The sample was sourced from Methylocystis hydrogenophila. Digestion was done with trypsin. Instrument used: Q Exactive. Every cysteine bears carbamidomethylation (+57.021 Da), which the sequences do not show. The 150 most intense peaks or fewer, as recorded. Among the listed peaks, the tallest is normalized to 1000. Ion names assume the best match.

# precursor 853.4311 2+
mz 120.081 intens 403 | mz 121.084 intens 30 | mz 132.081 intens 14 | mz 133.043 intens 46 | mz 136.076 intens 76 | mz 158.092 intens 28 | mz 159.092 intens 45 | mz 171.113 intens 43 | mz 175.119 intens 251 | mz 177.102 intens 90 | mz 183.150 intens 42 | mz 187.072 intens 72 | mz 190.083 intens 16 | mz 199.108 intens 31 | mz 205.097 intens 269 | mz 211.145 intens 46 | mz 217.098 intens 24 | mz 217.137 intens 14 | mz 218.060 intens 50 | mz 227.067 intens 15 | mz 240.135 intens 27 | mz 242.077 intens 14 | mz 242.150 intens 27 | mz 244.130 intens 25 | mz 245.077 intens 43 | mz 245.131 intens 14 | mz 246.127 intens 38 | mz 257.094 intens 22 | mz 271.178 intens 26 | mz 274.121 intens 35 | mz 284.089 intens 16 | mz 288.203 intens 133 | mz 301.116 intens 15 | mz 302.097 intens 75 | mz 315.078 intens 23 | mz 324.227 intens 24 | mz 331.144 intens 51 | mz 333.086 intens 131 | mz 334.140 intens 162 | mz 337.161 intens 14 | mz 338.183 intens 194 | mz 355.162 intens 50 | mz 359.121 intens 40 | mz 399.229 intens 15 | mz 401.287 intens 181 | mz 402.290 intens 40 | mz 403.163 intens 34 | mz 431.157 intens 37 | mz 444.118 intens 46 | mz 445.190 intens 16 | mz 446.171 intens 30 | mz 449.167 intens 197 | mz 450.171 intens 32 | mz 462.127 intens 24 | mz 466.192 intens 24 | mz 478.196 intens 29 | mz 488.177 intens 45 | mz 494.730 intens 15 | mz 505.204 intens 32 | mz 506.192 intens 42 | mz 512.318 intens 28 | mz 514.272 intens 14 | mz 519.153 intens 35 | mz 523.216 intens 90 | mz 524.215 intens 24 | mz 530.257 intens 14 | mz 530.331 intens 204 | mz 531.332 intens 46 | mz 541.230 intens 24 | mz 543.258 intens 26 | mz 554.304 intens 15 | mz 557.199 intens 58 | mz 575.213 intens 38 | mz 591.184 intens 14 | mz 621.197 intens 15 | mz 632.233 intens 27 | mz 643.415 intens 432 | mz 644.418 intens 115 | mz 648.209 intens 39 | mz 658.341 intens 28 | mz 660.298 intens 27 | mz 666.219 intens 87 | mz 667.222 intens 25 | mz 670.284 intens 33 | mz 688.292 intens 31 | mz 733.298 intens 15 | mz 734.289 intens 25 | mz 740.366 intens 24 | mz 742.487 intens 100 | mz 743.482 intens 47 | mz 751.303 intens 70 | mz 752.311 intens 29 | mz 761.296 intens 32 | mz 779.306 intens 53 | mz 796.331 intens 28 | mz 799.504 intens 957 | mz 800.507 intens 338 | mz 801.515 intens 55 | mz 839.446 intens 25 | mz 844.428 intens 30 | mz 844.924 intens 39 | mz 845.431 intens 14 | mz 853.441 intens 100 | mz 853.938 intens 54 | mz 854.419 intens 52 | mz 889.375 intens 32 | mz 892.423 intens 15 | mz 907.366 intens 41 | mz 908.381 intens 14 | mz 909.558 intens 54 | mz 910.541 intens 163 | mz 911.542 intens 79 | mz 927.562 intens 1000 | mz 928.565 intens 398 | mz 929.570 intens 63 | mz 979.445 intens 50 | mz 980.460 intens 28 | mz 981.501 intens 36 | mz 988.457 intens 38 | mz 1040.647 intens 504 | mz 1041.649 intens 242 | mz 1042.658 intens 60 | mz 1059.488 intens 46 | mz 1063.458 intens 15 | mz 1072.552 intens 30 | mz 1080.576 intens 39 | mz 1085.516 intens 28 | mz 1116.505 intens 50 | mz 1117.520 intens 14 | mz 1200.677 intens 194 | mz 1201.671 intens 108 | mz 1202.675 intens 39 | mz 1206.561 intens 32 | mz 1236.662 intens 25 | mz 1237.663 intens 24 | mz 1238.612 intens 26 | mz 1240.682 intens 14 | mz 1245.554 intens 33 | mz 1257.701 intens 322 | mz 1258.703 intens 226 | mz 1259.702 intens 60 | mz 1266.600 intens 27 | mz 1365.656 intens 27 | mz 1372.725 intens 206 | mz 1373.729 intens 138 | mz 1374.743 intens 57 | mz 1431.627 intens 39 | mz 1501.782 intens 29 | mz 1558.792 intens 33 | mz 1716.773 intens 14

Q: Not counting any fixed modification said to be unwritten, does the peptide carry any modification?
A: No, none to report.

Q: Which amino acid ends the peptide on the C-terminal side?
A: Arginine, written R.

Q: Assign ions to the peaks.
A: 927.562: y8, 799.504: y7, 1040.647: y9, 643.415: y5, 120.081: imm(F), 928.565: y8 isotope, 800.507: y7 isotope, 1257.701: y11, 205.097: b2, 175.119: y1, 1041.649: y9 isotope, 1258.703: y11 isotope, 1372.725: y12, 530.331: y4, 449.167: b4, 1200.677: y10, 401.287: y3, 910.541: y8-NH3, 334.140: b3, 1373.729: y12 isotope, 288.203: y2, 333.086: int(DGC), 644.418: y5 isotope, 1201.671: y10 isotope, 742.487: y6, 177.102: a2, 666.219: b6, 911.542: y8-NH3 isotope, 302.097: int(GED), 187.072: int(GE), 751.303: a7, 929.570: y8 2nd isotope, 1259.702: y11 2nd isotope, 1042.658: y9 2nd isotope, 1374.743: y12 2nd isotope, 801.515: y7 2nd isotope, 909.558: y8-H2O, 779.306: b7, 331.144: int(GCI), 218.060: int(GC), 133.043: imm(C(cam)), 531.332: y4 isotope, 488.177: b5-H2O, 245.077: int(ED), 506.192: b5, 907.366: b8, 402.290: y3 isotope, 359.121: int(GEDG), 648.209: b6-H2O, 1202.675: y10 2nd isotope, 844.924: p-NH3(2+), 246.127: int(CI-CO), 431.157: b4-H2O, 274.121: int(CI), 1558.792: y14, 761.296: b7-H2O, 450.171: b4 isotope, 121.084: imm(F) isotope, 844.428: p-H2O(2+), 446.171: int(DGCI), 752.311: a7 isotope, 1501.782: y13, 478.196: a5, 158.092: y1-NH3, 512.318: y4-H2O, 242.150: int(IQ), 271.178: y2-NH3, 667.222: b6 isotope, 462.127: int(EDGC), 284.089: int(GED-H2O), 1063.458: b10, 227.067: int(ED-H2O), 845.431: p-NH3(2+) isotope, 1240.682: y11-NH3

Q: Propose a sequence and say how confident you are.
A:
* FGEDGCIQGVLELLR	almost certain